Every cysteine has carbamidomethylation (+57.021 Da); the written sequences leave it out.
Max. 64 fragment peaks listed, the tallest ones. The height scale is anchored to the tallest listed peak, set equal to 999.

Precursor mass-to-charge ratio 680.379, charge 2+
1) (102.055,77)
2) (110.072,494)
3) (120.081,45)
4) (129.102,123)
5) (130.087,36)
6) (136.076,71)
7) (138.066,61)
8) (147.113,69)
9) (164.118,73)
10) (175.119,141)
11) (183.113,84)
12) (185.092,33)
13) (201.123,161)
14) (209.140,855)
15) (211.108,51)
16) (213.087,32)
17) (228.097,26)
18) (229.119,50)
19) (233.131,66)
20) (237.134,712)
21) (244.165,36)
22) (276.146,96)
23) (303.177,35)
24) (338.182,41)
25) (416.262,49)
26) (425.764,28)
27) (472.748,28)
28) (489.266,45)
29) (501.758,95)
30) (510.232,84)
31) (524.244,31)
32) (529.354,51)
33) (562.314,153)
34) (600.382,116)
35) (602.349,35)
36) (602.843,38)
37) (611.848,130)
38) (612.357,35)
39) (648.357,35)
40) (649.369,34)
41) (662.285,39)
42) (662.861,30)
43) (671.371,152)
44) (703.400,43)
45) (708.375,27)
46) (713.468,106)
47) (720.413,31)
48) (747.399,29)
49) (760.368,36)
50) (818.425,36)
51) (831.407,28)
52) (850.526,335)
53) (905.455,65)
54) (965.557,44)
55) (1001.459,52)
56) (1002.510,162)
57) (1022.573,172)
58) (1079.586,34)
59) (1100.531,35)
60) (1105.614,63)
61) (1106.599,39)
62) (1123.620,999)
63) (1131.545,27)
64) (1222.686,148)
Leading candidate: HVTGDHLALLQR
ID confidence: 99%
Alternative assignments: none close
Mods: none; Formula: C59H98N20O17; Calculated mass: 1358.7419 Da; Intensity explained: 73%; Backbone bonds with an ion: 11 of 11; Protein match: NPC1-like intracellular cholesterol transporter 1 (Npc1l1, Q6T3U4); Location: 64-75; Neutral mass: 1358.743 Da
Interpreted peaks:
  110.072 immonium H
  175.119 y1
  183.113 int VT-H2O
  201.123 int VT
  209.140 a2
  237.134 b2
  303.177 y2
  338.182 b3
  416.262 y3
  425.764 y7++
  472.748 b9++
  510.232 b5
  562.314 y10++
  600.382 y5
  602.843 y11-H2O++
  611.848 y11++
  671.371 precursor-H2O++
  713.468 y6
  760.368 b7
  831.407 b8
  850.526 y7
  965.557 y8
  1022.573 y9
  1105.614 y10-H2O
  1106.599 y10-NH3
  1123.620 y10
  1222.686 y11

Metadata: Source species: Mus musculus. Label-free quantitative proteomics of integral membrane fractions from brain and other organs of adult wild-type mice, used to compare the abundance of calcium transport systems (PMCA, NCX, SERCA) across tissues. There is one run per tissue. The sample: genotype: wild type; material: intestine; extract: integral membrane fraction (carbonate-extracted); time: adult. The protease used was trypsin.